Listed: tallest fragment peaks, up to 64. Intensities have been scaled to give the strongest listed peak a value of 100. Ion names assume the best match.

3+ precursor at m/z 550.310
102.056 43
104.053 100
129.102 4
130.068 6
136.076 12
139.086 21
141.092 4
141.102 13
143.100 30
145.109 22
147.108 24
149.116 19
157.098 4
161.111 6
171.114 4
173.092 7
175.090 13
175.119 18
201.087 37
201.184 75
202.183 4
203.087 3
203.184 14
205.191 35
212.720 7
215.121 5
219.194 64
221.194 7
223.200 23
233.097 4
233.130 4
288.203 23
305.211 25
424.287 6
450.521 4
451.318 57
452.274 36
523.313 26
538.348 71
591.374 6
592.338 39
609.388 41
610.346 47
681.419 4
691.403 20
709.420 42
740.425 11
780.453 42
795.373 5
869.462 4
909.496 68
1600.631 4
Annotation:
451.318 y1 +K(itraq8)
538.348 y2 +S
609.388 y3 +A
740.425 y4 +M
869.462 y5 +E
452.274 b1 +(itraq8)-F
523.313 b2 +A
610.346 b3 +S
709.420 b4 +V
780.453 b5 +A
909.496 b6 +E
591.374 y3-H2O
592.338 b3-H2O
691.403 b4-H2O
424.287 a1
681.419 a4
171.114 internal VA
173.092 internal AE-CO
201.087 internal AE
102.056 imm E
104.053 imm M
305.211 tag ion
Best candidate: (itraq8)-FASVAEMASK(itraq8)
Confidence: 99%
Modifications: an iTRAQ 8-plex tag on the N-terminus and an iTRAQ 8-plex tag on K10; Molecular formula: C59[13C]14H121N17[15N]2O21S; Theoretical neutral mass: 1647.9116 Da; Share of listed intensity explained: 61%; Source protein: Neuronal intermediate filament family member 2 (A0A3Q1G6P4); Location: 272-281

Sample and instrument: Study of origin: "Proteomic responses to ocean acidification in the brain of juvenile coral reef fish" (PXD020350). Taxon: Acanthochromis polyacanthus. Sample conditions: material: whole brain; time: juvenile, 5 weeks old; extract: protein, tryptic peptides, SCX fractionated; mixed channels: control and elevated CO2 (short-term, long-term, inter-generational) for sensitive and tolerant parental phenotypes. Proteins were proteolysed with trypsin. Analysis was carried out on Q Exactive HF.